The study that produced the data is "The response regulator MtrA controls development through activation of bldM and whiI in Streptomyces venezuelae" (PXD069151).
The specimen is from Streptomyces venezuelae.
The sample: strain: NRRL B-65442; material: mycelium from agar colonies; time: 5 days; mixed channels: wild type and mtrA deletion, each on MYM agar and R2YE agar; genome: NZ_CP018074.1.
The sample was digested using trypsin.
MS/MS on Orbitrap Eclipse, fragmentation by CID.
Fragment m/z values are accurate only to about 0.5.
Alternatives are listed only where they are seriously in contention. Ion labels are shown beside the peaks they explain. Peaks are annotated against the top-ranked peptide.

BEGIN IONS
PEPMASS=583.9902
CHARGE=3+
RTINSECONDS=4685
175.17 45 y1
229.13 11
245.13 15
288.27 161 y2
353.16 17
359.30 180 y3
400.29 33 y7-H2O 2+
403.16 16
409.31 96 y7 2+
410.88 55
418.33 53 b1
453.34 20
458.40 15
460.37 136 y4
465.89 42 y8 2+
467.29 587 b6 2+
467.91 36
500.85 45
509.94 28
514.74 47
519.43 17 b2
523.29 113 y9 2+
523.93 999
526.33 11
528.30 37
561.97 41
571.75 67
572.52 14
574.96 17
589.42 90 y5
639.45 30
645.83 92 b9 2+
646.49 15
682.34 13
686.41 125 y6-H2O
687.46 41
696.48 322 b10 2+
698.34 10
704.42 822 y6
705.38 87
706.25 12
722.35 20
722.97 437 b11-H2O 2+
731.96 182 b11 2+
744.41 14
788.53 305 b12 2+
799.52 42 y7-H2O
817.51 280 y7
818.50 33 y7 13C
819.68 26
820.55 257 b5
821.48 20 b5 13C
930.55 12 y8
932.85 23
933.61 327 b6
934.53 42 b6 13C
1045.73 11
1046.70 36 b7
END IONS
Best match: [TMTpro]-ITGEDLIDETALR [0.99]
Molecular formula: C69[13C]7H129N17[15N]2O27
Calculated monoisotopic mass: 1748.9481 Da
Matched intensity: 73%
Cleavages seen: 11 of 12
Protein: FAD-binding dehydrogenase (DEJ46_31595, A0A5P2B464)
Position in protein: 409-421
Order not shown by the fragments: G3-E4